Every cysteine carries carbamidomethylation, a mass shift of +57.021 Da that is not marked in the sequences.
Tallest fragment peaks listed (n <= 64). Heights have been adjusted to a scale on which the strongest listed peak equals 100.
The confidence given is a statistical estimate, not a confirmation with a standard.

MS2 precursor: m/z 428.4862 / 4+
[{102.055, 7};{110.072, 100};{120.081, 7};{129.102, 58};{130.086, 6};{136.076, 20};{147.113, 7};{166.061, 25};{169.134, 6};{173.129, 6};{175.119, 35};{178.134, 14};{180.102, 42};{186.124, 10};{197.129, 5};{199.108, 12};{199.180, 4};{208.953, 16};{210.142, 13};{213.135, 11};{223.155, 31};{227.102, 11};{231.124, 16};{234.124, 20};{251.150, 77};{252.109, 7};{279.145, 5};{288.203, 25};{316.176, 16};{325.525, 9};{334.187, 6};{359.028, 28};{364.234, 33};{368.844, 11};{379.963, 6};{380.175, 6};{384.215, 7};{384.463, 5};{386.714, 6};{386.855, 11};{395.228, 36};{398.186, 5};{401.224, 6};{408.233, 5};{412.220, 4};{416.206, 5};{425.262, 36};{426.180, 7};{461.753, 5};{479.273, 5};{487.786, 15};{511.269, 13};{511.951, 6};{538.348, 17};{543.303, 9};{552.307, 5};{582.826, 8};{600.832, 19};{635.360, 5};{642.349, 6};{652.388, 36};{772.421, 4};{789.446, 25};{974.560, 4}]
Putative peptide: LHLM(ox)PEGKHNLHLR (confidence 99%)
Chemical formula: C75H123N25O19S; Calculated monoisotopic mass: 1709.9148 Da; Bond coverage: 11 of 13; From protein: Serine hydrolase BPHL (BPHL, Q86WA6); Protein positions: 264-277; Residues whose order the peaks leave open: L1-H2, G7-K8
Labelled peaks: 102.055 Imm-E | 110.072 Imm-H | 175.119 y1+ | 186.124 int. GK | 199.108 int. PE-CO | 213.135 y3++ | 223.155 a2+ | 227.102 int. PE | 251.150 b2+ | 252.109 int. HN | 288.203 y2+ | 325.525 y8+++ | 364.234 b3+ | 386.714 y6-NH3++ | 395.228 y6++ | 398.186 int. HLM(ox) | 408.233 y3-NH3+ | 412.220 int. PEGK | 425.262 y3+ | 479.273 y8-NH3++ | 487.786 y8++ | 511.269 b4+ | 538.348 y4+ | 543.303 y9-H2O++ | 552.307 y9++ | 600.832 y10++ | 635.360 y5-NH3+ | 652.388 y5+ | 772.421 y6-NH3+ | 789.446 y6+ | 974.560 y8+

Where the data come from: Source organism: Homo sapiens. Recorded for this sample: material: breast tumor biopsy tissue; clinical group: breast adenocarcinoma. Digested with trypsin. The data were collected using HCD fragmentation.